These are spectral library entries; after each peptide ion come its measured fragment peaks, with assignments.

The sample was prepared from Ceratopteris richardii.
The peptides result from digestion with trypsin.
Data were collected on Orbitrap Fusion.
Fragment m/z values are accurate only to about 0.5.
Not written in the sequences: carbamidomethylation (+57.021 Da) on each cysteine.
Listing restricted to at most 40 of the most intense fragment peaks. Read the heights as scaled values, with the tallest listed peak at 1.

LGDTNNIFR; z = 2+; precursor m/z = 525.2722
- 322.17|0.273 <y(2)>
- 346.14|0.159
- 430.30|0.274
- 438.63|0.118
- 440.05|0.227 <y(7) 2+>
- 463.42|0.138
- 479.02|0.126
- 494.03|0.160
- 498.26|0.133
- 501.82|0.137
- 502.76|0.564
- 503.56|0.111
- 507.19|0.600
- 508.15|0.244
- 509.12|0.205
- 510.42|0.137
- 513.09|0.417
- 514.43|0.144
- 515.79|0.975 <precursor-H2O 2+>
- 516.66|1.000
- 517.51|0.168
- 518.76|0.502
- 549.23|0.133 <y(4)>
- 585.12|0.163
- 598.00|0.118
- 609.20|0.109
- 631.03|0.150
- 632.20|0.156
- 643.58|0.211
- 663.20|0.155 <y(5)>
- 680.12|0.148
- 690.98|0.126
- 764.24|0.113 <y(6)>
- 771.15|0.162
- 772.22|0.108
- 789.19|0.162
- 879.22|0.138 <y(7)>
- 904.31|0.219
- 936.20|0.142 <y(8)>
- 937.22|0.140
ID confidence: confident, 99%

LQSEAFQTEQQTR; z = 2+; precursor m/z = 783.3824
- 399.16|0.133
- 441.06|0.188 <b(4)-NH3>
- 506.04|0.152
- 545.84|0.151
- 565.33|0.156
- 595.37|0.186
- 651.62|0.149
- 661.01|0.221 <y(5)>
- 662.78|0.144 <y(11) 2+>
- 673.02|0.181
- 683.93|0.331
- 738.58|0.170
- 740.54|0.176
- 741.83|0.182
- 747.64|0.324
- 756.10|0.165
- 764.09|0.455
- 765.04|0.545
- 765.78|1.000
- 766.86|0.473
- 773.40|0.253
- 774.04|0.501 <precursor-H2O 2+>
- 774.69|0.510
- 875.64|0.139
- 890.26|0.353 <y(7)>
- 891.13|0.236 <y(7) 13C>
- 920.89|0.194
- 1003.26|0.170
- 1016.34|0.213 <b(9)-H2O>
- 1037.38|0.162 <y(8)>
- 1038.22|0.205
- 1056.53|0.173
- 1108.20|0.298 <y(9)>
- 1109.35|0.339
- 1230.98|0.133
- 1237.26|0.171 <y(10)>
- 1290.21|0.165 <b(11)>
- 1307.22|0.174
- 1324.33|0.443 <y(11)>
- 1325.41|0.439 <y(11) 13C>
ID confidence: confident, 99%